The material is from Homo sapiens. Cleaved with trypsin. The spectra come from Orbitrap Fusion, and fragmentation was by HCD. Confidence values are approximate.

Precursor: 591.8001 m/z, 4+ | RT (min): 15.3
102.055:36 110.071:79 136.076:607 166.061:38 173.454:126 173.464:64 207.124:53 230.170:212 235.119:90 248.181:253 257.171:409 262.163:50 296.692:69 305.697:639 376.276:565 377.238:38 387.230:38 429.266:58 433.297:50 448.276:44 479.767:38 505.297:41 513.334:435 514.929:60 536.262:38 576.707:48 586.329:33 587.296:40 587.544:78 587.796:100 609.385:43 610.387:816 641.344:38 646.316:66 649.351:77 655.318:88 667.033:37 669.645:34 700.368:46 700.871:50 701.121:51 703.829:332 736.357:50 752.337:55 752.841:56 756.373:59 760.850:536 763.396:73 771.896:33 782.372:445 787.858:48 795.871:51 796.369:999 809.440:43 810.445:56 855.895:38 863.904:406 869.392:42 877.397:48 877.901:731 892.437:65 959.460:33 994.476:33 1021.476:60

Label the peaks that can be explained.
* 376.28 = y1 +K[TMT6plex]
* 513.33 = y2 +H
* 257.17 = y2^2
* 610.39 = y3 +P
* 305.70 = y3^2
* 387.23 = y4^2 +Y
* 479.77 = y6^2 +NA
* 994.48 = y16^2
* 377.24 = b1 +[TMT6plex]-F
* 448.28 = b2 +A
* 505.30 = b3 +G
* 649.35 = b5 +SG
* 763.40 = b6 +N
* 892.44 = b7 +E
* 1021.48 = b8 +E
* 646.32 = b10^2 +NR
* 703.83 = b11^2 +N[Deamidated]
* 760.85 = b12^2 +N
* 796.37 = b13^2 +A
* 877.90 = b14^2 +Y
* 752.34 = b12-NH3^2
* 787.86 = b13-NH3^2
* 869.39 = b14-NH3^2
* 587.30 = prec-H2O^4
* 587.54 = prec-NH3^4
* 207.12 = PH-CO internal
* 235.12 = PH internal
* 102.06 = Imm-E
* 110.07 = Imm-H
* 136.08 = Imm-Y
* 230.17 = tag ion
* 587.80 = prec-NH3^4 iso1
* 752.84 = b12-NH3^2 iso1

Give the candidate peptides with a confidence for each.
1. [TMT6plex]-FAGSGNEENRN[Deamidated]NAYPHK[TMT6plex], 0.90
2. [TMT6plex]-FAGSGNEEN[Deamidated]RNNAYPHK[TMT6plex], 0.05
The fragments leave the site open.

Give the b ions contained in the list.
b1, b2, b3, b5, b6, b7, b8, b10, b11, b12, b13 and b14.